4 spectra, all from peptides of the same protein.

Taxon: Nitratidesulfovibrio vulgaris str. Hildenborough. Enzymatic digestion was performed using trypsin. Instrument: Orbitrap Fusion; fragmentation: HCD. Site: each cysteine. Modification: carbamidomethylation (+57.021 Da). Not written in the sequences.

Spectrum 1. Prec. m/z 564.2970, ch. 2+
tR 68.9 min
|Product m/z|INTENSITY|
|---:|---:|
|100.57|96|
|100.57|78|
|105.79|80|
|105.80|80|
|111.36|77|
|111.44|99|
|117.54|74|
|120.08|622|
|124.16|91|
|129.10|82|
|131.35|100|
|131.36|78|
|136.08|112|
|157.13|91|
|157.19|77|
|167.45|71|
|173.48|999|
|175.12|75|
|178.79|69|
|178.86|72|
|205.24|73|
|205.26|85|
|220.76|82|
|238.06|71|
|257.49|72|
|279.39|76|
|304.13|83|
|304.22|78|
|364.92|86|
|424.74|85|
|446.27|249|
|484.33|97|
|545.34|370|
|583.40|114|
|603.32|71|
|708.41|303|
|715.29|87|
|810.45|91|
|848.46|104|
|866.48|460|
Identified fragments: {"y(1)": 175.12, "y(4)": 446.27, "y(5)": 545.34, "y(6)": 708.41, "y(8)": 866.48, "y(8)-H2O^2": 424.74, "Imm-F": 120.08, "Imm-Y": 136.08}
Matches:
* GGFGTYVASIR (prob. 0.99)

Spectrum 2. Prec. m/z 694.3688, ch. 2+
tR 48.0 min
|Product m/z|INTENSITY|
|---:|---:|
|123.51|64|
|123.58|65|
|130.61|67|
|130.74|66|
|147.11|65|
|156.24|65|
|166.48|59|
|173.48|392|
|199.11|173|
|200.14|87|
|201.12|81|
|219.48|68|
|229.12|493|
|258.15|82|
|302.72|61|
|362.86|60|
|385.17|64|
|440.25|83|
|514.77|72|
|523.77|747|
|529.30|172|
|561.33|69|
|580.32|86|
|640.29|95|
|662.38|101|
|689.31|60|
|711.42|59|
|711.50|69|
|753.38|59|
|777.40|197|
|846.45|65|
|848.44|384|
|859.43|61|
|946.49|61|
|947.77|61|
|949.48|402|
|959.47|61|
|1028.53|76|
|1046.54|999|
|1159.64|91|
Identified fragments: {"y(1)": 147.11, "y(5)": 561.33, "y(6)": 662.38, "y(7)": 777.40, "y(8)": 848.44, "y(9)": 949.48, "y(10)": 1046.54, "y(10)^2": 523.77, "y(11)": 1159.64, "y(11)^2": 580.32, "b(2)": 229.12, "y(2)-H2O": 258.15, "y(10)-H2O": 1028.53, "y(10)-H2O^2": 514.77, "a(2)": 201.12, "PT internal": 199.11, "PTAD internal": 385.17}
Matches:
* LDLPTADTATIEK (prob. 0.99)

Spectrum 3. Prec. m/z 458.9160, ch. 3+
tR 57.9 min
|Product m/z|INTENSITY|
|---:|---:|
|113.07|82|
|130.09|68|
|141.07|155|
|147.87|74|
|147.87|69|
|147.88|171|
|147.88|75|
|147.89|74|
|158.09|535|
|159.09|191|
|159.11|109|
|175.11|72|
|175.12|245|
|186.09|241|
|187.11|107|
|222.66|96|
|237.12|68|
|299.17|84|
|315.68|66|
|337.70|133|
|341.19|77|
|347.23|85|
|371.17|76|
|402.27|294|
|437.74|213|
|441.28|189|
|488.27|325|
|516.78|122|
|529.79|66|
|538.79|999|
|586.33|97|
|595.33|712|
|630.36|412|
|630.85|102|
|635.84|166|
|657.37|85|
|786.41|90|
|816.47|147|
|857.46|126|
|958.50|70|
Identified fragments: {"y(1)": 175.12, "y(3)^2": 222.66, "y(5)^2": 337.70, "y(7)^2": 437.74, "y(8)^2": 488.27, "y(9)^2": 538.79, "y(10)^2": 595.33, "y(11)^2": 630.85, "b(2)": 186.09, "b(3)": 299.17, "y(5)-NH3": 657.37, "y(6)-NH3": 786.41, "y(7)-NH3": 857.46, "y(8)-NH3": 958.50, "y(9)-H2O^2": 529.79, "y(10)-H2O^2": 586.33, "a(2)": 158.09}
Matches:
* NALTTAETELRR (prob. 0.99)

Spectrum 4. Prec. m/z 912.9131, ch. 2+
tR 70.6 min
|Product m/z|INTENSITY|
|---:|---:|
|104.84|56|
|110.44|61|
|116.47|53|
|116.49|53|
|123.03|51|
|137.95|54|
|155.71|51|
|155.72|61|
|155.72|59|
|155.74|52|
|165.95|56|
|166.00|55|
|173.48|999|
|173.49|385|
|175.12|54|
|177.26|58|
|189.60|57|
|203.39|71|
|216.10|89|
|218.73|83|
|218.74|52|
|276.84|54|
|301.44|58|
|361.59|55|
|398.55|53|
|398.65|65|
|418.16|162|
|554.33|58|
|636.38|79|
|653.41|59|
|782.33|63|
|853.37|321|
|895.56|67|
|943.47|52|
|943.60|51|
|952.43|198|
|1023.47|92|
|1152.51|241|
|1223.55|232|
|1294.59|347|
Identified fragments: {"y(1)": 175.12, "y(6)": 782.33, "y(7)": 853.37, "y(8)": 952.43, "y(9)": 1023.47, "y(10)": 1152.51, "y(11)": 1223.55, "y(12)": 1294.59, "b(2)": 216.10, "b(4)": 418.16}
Matches:
* TNSDIAAEAVACFNADR (prob. 0.99)

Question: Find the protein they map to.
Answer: Peptidase, M16 family, putative (DVU_2379, Q729H2).

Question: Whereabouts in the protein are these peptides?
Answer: LDLPTADTATIEK (165-177), NALTTAETELRR (397-408), TNSDIAAEAVACFNADR (441-457), GGFGTYVASIR (857-867).

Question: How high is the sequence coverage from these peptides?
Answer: 53 of 1005 residues covered (5%).